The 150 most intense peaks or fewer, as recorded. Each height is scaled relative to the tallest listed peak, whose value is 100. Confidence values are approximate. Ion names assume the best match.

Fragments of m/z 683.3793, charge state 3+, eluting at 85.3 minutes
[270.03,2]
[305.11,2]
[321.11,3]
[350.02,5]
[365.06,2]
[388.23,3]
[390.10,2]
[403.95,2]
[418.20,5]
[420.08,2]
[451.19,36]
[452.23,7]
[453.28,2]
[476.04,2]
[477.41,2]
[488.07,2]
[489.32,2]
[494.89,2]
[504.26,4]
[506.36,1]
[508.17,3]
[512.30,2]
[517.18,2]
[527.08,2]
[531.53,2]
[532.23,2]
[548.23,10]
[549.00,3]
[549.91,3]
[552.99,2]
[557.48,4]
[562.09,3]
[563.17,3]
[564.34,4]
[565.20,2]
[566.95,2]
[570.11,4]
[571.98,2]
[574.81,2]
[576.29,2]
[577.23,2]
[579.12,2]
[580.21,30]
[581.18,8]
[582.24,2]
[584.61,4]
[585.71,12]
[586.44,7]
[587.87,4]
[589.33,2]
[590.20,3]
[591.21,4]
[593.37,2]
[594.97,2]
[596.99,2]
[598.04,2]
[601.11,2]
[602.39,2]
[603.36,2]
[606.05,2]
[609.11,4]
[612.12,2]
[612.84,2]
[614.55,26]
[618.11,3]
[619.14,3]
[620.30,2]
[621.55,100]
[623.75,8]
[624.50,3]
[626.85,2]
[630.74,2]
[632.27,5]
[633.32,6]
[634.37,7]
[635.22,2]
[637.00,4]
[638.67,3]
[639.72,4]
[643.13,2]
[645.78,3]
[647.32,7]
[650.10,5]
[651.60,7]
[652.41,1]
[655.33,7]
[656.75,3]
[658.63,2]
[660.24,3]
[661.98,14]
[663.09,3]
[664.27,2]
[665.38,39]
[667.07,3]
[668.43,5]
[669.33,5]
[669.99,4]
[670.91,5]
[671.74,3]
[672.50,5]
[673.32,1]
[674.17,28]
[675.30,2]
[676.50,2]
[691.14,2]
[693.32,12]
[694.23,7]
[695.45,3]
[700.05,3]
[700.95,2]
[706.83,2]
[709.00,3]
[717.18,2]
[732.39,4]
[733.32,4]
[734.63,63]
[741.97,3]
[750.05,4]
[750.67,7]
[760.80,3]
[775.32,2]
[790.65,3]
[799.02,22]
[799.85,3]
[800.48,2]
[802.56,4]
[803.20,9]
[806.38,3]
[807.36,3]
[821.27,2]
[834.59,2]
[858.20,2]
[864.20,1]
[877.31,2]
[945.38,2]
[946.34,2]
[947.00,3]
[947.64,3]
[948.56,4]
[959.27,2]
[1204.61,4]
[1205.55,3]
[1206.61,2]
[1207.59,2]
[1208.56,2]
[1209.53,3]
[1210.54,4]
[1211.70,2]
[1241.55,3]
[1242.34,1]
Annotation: y8++ or b8++ = 621.55, b10++ = 734.63, y1 = 451.19, y2 = 580.21, y11++ = 799.02, b9-H2O++ = 661.98, y7++ or b2-NH3 = 548.23, y2 isotope = 581.18
Proposed sequence: (tmtpro)-FLIEM(ox)ADTVQEK(tmtpro)
Conf.: 90%
Modified residues: a TMTpro tag on the N-terminus, oxidation on M5 and a TMTpro tag on K12
Elemental formula: C79[13C]14H152N16[15N]4O28S
Error: +0.2 ppm
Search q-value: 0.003
Precursor neutral mass: 2047.116 Da
Order not fixed by the main ion series: L2-Q10

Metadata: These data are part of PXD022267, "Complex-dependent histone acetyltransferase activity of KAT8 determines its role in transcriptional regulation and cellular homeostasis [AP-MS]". The sample was sourced from Homo sapiens. Peptides were generated by digestion with trypsin. MS/MS on Orbitrap Fusion Lumos, fragmentation by CID. Expect fragment mass errors of up to 0.5 m/z.